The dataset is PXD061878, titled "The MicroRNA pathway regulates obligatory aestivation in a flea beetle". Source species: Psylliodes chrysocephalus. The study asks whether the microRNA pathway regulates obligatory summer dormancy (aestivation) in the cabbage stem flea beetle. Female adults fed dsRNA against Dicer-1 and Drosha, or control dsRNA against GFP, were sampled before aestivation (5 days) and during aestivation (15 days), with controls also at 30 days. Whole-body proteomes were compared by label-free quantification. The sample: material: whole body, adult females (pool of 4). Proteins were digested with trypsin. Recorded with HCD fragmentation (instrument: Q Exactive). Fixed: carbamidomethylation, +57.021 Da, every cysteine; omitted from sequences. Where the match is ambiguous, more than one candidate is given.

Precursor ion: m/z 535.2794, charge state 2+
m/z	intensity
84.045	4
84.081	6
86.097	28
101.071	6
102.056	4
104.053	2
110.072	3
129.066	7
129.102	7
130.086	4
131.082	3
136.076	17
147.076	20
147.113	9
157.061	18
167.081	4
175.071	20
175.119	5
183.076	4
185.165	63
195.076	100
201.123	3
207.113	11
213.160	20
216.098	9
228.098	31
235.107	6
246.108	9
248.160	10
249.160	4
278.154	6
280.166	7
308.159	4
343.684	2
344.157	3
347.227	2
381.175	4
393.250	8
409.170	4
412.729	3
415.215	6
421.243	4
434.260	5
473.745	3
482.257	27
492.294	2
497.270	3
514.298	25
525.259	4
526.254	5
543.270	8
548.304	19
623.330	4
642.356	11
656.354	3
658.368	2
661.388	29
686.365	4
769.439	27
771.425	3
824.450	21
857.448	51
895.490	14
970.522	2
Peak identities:
y1 +K: 147.113
y2 +T: 248.160
y3 +V: 347.227
y4 +S: 434.260
y5 +N: 548.304
y6 +I: 661.388
y7 +Y: 824.450
y7++: 412.729
y8 +A: 895.490
b2 +SS: 175.071
b3 +A: 246.108
b4 +Y: 409.170
y1-H2O: 129.102
y1-NH3: 130.086
b2-H2O: 157.061
b3-H2O: 228.098
a2: 147.076
a4: 381.175
immonium K-NH3: 84.081
immonium L/I: 86.097
immonium Y: 136.076
Best candidate: SSAYINSVTK - 99%
Mods: none; Elemental formula: C46H76N12O17; Calculated mass: 1068.5451 Da; Matched intensity: 37%; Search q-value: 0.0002; Source protein: glutamate dehydrogenase [NAD(P)(+)] (PSYICH_LOCUS13718, A0A9P0D849); Location: 532-541; Protein's organism: Psylliodes chrysocephalus; Precursor neutral mass: 1068.544 Da